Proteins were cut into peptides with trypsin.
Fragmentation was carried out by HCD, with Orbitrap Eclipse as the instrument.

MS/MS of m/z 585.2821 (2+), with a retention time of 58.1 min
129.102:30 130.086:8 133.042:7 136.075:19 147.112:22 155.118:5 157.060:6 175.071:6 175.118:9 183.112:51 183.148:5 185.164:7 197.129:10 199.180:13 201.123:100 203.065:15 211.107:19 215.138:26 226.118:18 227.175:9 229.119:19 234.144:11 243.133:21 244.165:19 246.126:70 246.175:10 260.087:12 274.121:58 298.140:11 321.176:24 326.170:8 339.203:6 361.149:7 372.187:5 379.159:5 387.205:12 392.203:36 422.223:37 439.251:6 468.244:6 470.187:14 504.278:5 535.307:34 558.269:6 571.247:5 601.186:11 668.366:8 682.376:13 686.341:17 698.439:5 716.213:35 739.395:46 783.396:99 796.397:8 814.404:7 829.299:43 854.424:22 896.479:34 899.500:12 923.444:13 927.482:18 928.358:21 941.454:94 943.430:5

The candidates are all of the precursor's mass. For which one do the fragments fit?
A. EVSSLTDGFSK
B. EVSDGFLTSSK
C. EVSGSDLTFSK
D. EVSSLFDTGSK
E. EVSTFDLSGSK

Candidate B.

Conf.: 0.99
Fragment matches: 147.112 y1, 234.144 y2, 321.176 y3, 422.223 y4, 535.307 y5, 682.376 y6, 739.395 y7, 854.424 y8, 941.454 y9, 229.119 b2, 129.102 y1-H2O, 130.086 y1-NH3, 923.444 y9-H2O, 211.107 b2-H2O, 298.140 b3-H2O, 470.187 b5-H2O, 201.123 a2, 260.087 int. SDG